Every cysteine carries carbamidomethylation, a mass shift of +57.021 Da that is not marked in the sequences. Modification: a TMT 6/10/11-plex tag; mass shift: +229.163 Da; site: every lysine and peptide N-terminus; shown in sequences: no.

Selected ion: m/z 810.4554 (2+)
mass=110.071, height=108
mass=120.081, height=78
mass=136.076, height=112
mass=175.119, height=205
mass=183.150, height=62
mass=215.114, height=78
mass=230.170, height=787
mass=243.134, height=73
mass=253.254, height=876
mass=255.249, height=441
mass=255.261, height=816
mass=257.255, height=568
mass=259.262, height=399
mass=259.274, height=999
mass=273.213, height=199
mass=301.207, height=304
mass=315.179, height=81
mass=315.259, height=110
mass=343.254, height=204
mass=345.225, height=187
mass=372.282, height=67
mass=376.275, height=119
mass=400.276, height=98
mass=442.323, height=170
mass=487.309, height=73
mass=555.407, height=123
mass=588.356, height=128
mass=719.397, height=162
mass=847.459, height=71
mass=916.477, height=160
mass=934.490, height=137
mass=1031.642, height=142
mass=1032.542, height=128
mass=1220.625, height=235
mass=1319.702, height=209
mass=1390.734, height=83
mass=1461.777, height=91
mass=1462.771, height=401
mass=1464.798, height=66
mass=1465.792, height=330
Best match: AVSTMQSVIELGR - firm
Mods: only the fixed ones; Calculated mass: 1618.8915 Da; Precursor mass error: +2.9 ppm; Matched intensity: 33%; Bonds covered: 9 of 12; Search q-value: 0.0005; Protein match: Isoleucine--tRNA ligase, cytoplasmic (MGAL_10B019699, A0A8B6DZ60); Residues: 820-832; Taxon: Mytilus galloprovincialis; Residues the ladder does not order: V8-E10, L11-G12
Interpreted peaks: 175.119: y1; 215.114: y2-NH3; 230.170: tag ion; 273.213: a1; 301.207: b1; 345.225: y3; 372.282: a2; 400.276: b2; 487.309: b3; 588.356: b4; 719.397: b5; 847.459: b6; 916.477: b7-H2O; 934.490: b7; 1032.542: y9; 1220.625: y11; 1319.702: y12

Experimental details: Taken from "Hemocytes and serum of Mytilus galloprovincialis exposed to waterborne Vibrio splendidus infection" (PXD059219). The sample derives from Mytilus galloprovincialis. Sample conditions: run type: fraction series; material: hemocytes; tmt mix: 5 control and 5 Vibrio splendidus infected pools; fraction: high pH fraction 6. The digestion used trypsin. For these measurements the instrument was LTQ Orbitrap Elite.